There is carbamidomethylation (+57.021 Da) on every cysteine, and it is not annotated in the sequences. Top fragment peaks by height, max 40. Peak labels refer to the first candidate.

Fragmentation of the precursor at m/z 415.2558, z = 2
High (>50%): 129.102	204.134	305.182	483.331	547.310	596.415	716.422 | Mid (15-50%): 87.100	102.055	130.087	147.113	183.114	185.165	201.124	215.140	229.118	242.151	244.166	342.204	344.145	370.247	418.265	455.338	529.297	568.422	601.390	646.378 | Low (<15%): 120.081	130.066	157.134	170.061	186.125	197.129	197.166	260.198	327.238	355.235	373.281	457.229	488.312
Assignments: 129.102 y1-H2O; 716.422 y6; 147.113 y1; 229.118 b2; 201.124 a2; 344.145 int(DLD); 601.390 y5; 342.204 b3; 130.087 y1-NH3; 260.198 y2; 373.281 y3; 457.229 b4; 488.312 y4
Peptide: LDLDLLK
Match confidence: tentative, 45%
Next best: IDIDLLK (tentative, 45%)
The sequence fits with Ile and with Leu.
Measured neutral mass: 828.497 Da
Likely co-fragmented peptide: KLAGILVELTGK, charge 3, m/z 414.60; its peaks: 204.134 y2; 305.182 y3; 370.247 b4; 418.265 y4; 483.331 b5; 547.310 y5; 596.415 b6; 646.378 y6

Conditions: Conditions of this sample: organism: Plasmodium falciparum; strain: NF54; extract: streptavidin pull-down of biotinylated proteins; method: nanoLC-MS/MS Orbitrap Exploris 480 DDA positive mode. Peptides were produced with trypsin as the protease. Fragmentation: HCD.